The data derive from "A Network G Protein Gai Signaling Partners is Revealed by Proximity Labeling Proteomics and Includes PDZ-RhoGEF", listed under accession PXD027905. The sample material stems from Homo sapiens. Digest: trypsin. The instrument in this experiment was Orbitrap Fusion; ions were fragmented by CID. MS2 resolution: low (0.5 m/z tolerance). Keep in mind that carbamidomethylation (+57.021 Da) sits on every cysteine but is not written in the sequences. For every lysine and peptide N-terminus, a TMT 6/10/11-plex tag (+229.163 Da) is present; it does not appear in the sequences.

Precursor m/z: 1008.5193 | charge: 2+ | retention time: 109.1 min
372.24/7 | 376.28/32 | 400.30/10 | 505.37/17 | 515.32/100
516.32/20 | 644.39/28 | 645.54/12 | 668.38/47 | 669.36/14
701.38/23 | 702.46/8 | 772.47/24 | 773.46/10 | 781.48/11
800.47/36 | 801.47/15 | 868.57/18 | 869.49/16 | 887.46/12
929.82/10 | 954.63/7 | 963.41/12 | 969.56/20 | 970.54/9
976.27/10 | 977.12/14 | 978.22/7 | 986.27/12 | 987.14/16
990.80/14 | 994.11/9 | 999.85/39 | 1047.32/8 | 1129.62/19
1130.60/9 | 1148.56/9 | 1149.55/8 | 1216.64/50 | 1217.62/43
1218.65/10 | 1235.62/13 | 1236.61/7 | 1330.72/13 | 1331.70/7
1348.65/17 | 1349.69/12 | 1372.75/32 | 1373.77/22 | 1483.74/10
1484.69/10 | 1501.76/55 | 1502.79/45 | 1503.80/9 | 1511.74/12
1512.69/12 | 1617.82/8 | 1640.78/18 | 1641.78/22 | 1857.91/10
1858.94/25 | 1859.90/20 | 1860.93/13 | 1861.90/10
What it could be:
#1 GLDEGVSCTSIYEK (prob. 0.99)
PTMs: only the fixed ones | Elemental formula: C81[13C]8H144N18[15N]2O30S | Monoisotopic mass: 2015.0287 Da | Error: -2.3 ppm | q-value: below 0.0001 | Protein: Polyamine-transporting ATPase 13A3 (ATP13A3, Q9H7F0) | Observed mass: 2015.024 Da
Explained peaks: 372.24 (a2); 376.28 (y1); 400.30 (b2); 505.37 (y2); 515.32 (b3); 516.32 (b3 isotope); 644.39 (b4); 645.54 (b4 isotope); 668.38 (y3); 669.36 (y3 isotope); 701.38 (b5); 702.46 (b5 isotope); 772.47 (a6); 781.48 (y4); 800.47 (b6); 801.47 (b6 isotope); 868.57 (y5); 887.46 (b7); 969.56 (y6); 970.54 (y6 isotope); 999.85 (parent-H2O++); 1129.62 (y7); 1148.56 (b9); 1149.55 (b9 isotope); 1216.64 (y8); 1217.62 (y8 isotope); 1235.62 (b10); 1236.61 (b10 isotope); 1330.72 (b11-H2O); 1348.65 (b11); 1349.69 (b11 isotope); 1372.75 (y10); 1373.77 (y10 isotope); 1483.74 (y11-H2O or a12); 1484.69 (y11-NH3); 1501.76 (y11); 1502.79 (y11 isotope); 1511.74 (b12); 1512.69 (b12 isotope); 1640.78 (b13); 1641.78 (b13 isotope)